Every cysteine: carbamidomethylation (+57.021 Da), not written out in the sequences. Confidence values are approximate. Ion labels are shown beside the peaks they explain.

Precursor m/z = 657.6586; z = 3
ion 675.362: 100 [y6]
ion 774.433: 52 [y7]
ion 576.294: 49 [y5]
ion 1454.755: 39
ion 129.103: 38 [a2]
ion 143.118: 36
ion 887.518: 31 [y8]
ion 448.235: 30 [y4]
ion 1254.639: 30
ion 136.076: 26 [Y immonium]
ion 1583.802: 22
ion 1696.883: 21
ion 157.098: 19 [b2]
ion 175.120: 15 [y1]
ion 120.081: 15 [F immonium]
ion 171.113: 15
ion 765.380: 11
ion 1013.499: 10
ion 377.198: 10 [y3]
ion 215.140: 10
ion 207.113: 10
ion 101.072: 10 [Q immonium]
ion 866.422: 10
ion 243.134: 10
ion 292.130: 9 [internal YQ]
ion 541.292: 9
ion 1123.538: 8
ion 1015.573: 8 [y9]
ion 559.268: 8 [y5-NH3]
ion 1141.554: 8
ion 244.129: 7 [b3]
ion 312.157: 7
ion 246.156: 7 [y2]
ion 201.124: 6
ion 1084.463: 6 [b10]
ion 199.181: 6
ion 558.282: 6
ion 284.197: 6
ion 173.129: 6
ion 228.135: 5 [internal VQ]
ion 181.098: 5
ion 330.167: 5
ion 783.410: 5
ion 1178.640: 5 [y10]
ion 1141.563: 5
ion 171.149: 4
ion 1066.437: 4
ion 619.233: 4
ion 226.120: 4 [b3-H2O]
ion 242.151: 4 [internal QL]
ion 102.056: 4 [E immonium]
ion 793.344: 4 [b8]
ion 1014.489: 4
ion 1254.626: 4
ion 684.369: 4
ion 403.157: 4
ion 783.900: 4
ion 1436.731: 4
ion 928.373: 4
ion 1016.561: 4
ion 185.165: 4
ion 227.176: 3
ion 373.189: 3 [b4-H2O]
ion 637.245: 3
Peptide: GVSFGDTEYQLVVQAMAR
Match probability: 99%
Close rivals: none close
Precursor mass error: -1.4 ppm
Matched intensity: 57%
Bonds covered: 12 of 17
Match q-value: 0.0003
Observed mass: 1969.954 Da

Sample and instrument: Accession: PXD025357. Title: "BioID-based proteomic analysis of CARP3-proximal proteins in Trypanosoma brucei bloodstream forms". Origin (species): Trypanosoma brucei. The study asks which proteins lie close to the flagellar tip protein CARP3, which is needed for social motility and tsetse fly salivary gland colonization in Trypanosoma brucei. Protease for the digest: trypsin. MS instrument: Q Exactive. Fragment peaks have been charge-reduced to 1+ wherever their charge could be determined.